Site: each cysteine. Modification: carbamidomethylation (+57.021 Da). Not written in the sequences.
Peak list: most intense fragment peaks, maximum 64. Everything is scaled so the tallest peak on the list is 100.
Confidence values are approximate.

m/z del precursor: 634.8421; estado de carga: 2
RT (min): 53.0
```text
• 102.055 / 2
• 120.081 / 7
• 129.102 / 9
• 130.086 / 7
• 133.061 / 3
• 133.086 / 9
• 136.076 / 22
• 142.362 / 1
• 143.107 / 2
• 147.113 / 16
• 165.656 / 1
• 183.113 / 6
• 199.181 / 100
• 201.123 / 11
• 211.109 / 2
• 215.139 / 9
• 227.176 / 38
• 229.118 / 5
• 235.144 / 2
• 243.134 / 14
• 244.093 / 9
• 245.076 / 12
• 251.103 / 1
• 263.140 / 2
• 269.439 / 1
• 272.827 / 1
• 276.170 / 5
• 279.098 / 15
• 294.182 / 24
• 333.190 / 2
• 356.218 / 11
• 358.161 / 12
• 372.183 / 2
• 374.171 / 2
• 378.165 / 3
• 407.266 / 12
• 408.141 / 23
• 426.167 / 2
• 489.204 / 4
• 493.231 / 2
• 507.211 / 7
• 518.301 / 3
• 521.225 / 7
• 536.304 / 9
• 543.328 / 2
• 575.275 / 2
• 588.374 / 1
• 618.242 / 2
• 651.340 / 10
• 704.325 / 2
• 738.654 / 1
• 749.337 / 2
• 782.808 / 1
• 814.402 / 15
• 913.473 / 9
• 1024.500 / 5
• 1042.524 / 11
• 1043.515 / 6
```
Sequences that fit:
- LLEVYDQ(deam)LFK (confidence 99%)
Theoretical neutral mass: 1267.6700 Da
Matched intensity: 87%
Bonds covered: 8 of 9
Protein: Nuclear pore complex protein Nup155 (NUP155, O75694)
Order not fixed by the main ion series: none
Interpreted peaks: 147.113 is y1; 294.182 is y2; 407.266 is y3; 536.304 is y4; 651.340 is y5; 814.402 is y6; 913.473 is y7; 1042.524 is y8; 227.176 is b2; 356.218 is b3; 129.102 is y1-H2O; 130.086 is y1-NH3; 276.170 is y2-H2O; 518.301 is y4-H2O; 1024.500 is y8-H2O; 199.181 is a2; 201.123 is internal-EV-CO; 211.109 is internal-EV-H2O; 215.139 is internal-LE-CO; 229.118 is internal-EV; 235.144 is internal-VY-CO; 243.134 is internal-LE; 245.076 is internal-DQ(deam); 251.103 is internal-YD-CO; 263.140 is internal-VY; 279.098 is internal-YD; 358.161 is internal-DQ(deam)L; 378.165 is internal-VYD; 408.141 is internal-YDQ(deam); 507.211 is internal-EVYD; 521.225 is internal-YDQ(deam)L; 102.055 is E immonium; 120.081 is F immonium; 136.076 is Y immonium

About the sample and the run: The sample under study is from Homo sapiens. The digesting enzyme was trypsin. Method used for fragmentation: HCD.